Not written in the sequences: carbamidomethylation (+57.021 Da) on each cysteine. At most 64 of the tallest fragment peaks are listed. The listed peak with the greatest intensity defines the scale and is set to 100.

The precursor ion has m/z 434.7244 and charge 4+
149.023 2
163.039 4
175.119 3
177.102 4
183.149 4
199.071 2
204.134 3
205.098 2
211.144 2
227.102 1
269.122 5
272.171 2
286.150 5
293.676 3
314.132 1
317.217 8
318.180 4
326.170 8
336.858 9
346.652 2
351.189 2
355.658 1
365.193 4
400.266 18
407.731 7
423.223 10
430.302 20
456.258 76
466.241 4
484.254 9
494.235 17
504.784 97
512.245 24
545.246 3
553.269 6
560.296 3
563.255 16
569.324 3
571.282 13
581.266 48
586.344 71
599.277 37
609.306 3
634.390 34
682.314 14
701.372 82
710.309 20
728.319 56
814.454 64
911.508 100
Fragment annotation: 175.119 [y1], 400.266 [y3], 586.344 [y4], 293.676 [y4++], 701.372 [y5], 351.189 [y5++], 814.454 [y6], 407.731 [y6++], 911.508 [y7], 456.258 [y7++], 504.784 [y8++], 336.858 [y8+++], 286.150 [b2], 512.245 [b4], 599.277 [b5], 728.319 [b6], 569.324 [y4-NH3], 560.296 [y9-H2O++], 269.122 [b2-NH3], 365.193 [b3-H2O], 494.235 [b4-H2O], 581.266 [b5-H2O], 710.309 [b6-H2O], 355.658 [b6-H2O++], 484.254 [a4], 571.282 [a5], 183.149 [int(PL-CO)], 211.144 [int(PL)], 227.102 [int(PE)], 314.132 [int(PES)], 326.170 [int(PLD)], 423.223 [int(PPLD)], 609.306 [int(PPLDW)]
Candidate sequences:
#1 ERPESEPPLDWPKR (99%)
Mods: none; Formula: C77H118N22O24; Error: -0.3 ppm; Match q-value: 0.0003; Order taken from the database: E1-R2, P3-E4, P12-K13

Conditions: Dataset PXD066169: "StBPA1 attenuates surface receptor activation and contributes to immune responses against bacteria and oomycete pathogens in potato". Organism(s): Solanum tuberosum. Experimental condition: material: recombinant protein (GST-StBPA) in vitro kinase reaction; treatment: MBP-StBAK1 kinase domain. The digest was prepared with trypsin. Note that the instrument was Q Exactive.